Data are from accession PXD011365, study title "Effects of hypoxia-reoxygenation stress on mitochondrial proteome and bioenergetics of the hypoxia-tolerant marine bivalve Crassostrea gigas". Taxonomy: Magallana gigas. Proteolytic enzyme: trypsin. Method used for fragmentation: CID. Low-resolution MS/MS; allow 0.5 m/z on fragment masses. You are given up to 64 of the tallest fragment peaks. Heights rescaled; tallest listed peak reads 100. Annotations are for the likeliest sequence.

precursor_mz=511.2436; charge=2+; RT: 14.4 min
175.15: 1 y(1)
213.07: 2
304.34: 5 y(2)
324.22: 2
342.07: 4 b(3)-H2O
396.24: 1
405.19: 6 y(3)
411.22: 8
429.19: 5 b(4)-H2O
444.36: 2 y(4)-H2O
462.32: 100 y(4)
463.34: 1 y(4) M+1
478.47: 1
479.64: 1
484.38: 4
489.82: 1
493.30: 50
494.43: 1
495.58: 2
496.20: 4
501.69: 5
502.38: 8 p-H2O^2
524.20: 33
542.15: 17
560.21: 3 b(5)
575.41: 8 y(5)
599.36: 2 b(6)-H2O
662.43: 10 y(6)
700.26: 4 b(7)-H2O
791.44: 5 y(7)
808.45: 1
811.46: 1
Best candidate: ETESIGTER
How sure: 0.99
Precursor error: +0.3 ppm | Explained intensity: 55% | Observed mass: 1020.473 Da